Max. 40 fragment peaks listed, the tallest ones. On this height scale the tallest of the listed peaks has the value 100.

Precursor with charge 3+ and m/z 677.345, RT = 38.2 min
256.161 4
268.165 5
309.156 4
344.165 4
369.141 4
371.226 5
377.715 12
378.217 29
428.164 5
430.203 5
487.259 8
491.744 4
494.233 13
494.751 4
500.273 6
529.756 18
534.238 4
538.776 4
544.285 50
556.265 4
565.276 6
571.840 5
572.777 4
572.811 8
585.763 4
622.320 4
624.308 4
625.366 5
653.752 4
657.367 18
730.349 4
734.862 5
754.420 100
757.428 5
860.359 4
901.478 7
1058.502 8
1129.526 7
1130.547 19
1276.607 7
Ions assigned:
- y5, 487.259
- y6, 544.285
- y7, 657.367
- y8, 754.420
- y8²⁺, 377.715
- y9, 901.478
- b3, 371.226
- b4, 500.273
- b6, 730.349
- b7²⁺, 430.203
- b8²⁺, 494.233
- b9, 1058.502
- b9²⁺, 529.756
- b10, 1129.526
- b10²⁺, 565.276
- b11, 1276.607
- b10-H2O²⁺, 556.265
- b13-H2O²⁺, 734.862
- PLG internal, 268.165
Suggested sequence: KQ[+0.9840]LETEEQAAFPLGGASPR
Estimated probability: 95%
Modifications: deamidation on Q2; Calculated monoisotopic mass: 2029.0116 Da; Bonds covered: 11 of 18; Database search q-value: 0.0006; Observed mass: 2029.013 Da; Order taken from the database: K1-L3, T5-E6, G15-R19

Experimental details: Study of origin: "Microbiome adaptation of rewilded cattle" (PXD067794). The sample was taken from Bos taurus. Experimental condition: material: feces; setting: rewilded free-ranging herd, forest and coastal foraging; extract: microbial cell protein, in-gel tryptic digest. The protease here was trypsin. Instrument used: timsTOF Pro.